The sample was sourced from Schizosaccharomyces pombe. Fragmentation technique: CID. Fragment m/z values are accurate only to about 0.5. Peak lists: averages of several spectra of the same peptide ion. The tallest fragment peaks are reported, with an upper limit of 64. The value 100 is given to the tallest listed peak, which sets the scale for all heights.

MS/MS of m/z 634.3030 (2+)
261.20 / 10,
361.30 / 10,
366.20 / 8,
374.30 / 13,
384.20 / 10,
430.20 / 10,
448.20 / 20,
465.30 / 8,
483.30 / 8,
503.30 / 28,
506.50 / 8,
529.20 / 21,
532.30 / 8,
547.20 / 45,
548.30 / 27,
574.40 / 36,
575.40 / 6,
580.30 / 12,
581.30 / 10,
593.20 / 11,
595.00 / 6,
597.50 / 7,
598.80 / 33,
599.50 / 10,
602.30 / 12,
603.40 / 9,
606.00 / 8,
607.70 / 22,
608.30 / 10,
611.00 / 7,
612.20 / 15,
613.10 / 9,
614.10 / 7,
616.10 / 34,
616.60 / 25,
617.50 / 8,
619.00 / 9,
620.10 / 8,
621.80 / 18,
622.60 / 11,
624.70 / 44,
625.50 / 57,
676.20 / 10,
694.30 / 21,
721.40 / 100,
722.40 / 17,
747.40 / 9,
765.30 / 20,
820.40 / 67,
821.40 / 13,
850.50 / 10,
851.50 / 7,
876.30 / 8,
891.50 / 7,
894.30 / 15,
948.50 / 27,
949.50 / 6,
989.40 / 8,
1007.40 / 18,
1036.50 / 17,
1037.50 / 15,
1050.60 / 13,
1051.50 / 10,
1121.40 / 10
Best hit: GDM[Oxidation]GAVFAEINK - very strong
Modified residues: oxidation on M3; Formula: C54H86N14O19S; Calculated monoisotopic mass: 1266.5914 Da; Protein match: Adenylyl cyclase-associated protein (cap1, P36621); Position in protein: 332-343; Organism: Schizosaccharomyces pombe
Assignments:
* 261.20 = y2 +NK
* 374.30 = y3 +I
* 503.30 = y4 +E
* 574.40 = y5 +A
* 721.40 = y6 +F
* 361.30 = y6++
* 820.40 = y7 +V
* 891.50 = y8 +A
* 948.50 = y9 +G
* 606.00 = y11++ +DM[Oxidation]
* 448.20 = b5
* 547.20 = b6 +V
* 694.30 = b7 +F
* 765.30 = b8 +A
* 894.30 = b9 +E
* 1007.40 = b10 +I
* 1121.40 = b11 +N
* 430.20 = b5-H2O
* 529.20 = b6-H2O
* 676.20 = b7-H2O
* 747.40 = b8-H2O
* 876.30 = b9-H2O
* 989.40 = b10-H2O
* 625.50 = prec-H2O++
* 575.40 = y5 isotope
* 722.40 = y6 isotope
* 821.40 = y7 isotope
* 949.50 = y9 isotope